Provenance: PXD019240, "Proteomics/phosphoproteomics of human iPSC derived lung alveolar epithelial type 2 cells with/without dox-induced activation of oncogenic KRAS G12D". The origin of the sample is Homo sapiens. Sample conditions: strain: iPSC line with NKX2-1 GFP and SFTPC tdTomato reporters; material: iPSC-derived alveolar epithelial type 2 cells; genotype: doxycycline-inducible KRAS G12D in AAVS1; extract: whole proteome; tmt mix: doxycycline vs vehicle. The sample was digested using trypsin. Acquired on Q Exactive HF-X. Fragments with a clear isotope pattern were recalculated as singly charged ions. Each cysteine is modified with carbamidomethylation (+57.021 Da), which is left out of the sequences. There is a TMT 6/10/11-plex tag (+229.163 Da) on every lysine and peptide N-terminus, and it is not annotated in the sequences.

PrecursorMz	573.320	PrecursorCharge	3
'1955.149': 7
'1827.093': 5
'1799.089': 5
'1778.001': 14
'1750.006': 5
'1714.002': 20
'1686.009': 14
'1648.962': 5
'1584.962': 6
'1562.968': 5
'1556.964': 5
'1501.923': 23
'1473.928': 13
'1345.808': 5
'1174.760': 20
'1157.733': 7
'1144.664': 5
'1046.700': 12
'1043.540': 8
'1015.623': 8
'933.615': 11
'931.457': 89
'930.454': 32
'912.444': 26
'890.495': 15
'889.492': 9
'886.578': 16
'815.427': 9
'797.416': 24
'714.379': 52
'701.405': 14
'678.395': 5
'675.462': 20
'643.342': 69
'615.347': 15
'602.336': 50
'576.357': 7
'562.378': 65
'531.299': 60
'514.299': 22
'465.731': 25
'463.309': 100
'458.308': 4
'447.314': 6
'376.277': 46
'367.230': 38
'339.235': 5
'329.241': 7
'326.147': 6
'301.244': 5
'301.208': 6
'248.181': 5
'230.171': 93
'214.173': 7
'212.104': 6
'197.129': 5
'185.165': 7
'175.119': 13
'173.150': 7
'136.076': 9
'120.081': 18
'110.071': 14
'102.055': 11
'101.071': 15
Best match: VSDAVQPNNYLIR
Confidence in the match: very high
Also possible: none in contention
Mods: only the fixed ones; Formula: C73[13C]4H125N20[15N]O23; Matched intensity: 22%; Cleavages seen: 7 of 12; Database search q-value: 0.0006; Source protein: Plakophilin-4 (PKP4, Q99569); Order taken from the database: S2-D3, P7-N8, N9-I12
Fragment assignments:
'1955.149': 7 [?]
'1827.093': 5 [?]
'1799.089': 5 [?]
'1778.001': 14 [?]
'1750.006': 5 [?]
'1714.002': 20 [?]
'1686.009': 14 [?]
'1648.962': 5 [?]
'1584.962': 6 [?]
'1562.968': 5 [?]
'1556.964': 5 [?]
'1501.923': 23 [?]
'1473.928': 13 [?]
'1345.808': 5 [?]
'1174.760': 20 [?]
'1157.733': 7 [?]
'1144.664': 5 [?]
'1046.700': 12 [?]
'1043.540': 8 [?]
'1015.623': 8 [?]
'933.615': 11 [?]
'931.457': 89 [?]
'930.454': 32 [?]
'912.444': 26 [?]
'890.495': 15 [?]
'889.492': 9 [y_7]
'886.578': 16 [?]
'815.427': 9 [?]
'797.416': 24 [?]
'714.379': 52 [?]
'701.405': 14 [b_5]
'678.395': 5 [y_5]
'675.462': 20 [?]
'643.342': 69 [?]
'615.347': 15 [?]
'602.336': 50 [b_4]
'576.357': 7 [?]
'562.378': 65 [?]
'531.299': 60 [b_3]
'514.299': 22 [?]
'465.731': 25 [?]
'463.309': 100 [?]
'458.308': 4 [?]
'447.314': 6 [?]
'376.277': 46 [?]
'367.230': 38 [?]
'339.235': 5 [?]
'329.241': 7 [b_1]
'326.147': 6 [?]
'301.244': 5 [a_1]
'301.208': 6 [?]
'248.181': 5 [?]
'230.171': 93 [tag ion]
'214.173': 7 [?]
'212.104': 6 [?]
'197.129': 5 [?]
'185.165': 7 [?]
'175.119': 13 [y_1]
'173.150': 7 [?]
'136.076': 9 [imm Y]
'120.081': 18 [?]
'110.071': 14 [?]
'102.055': 11 [?]
'101.071': 15 [imm Q]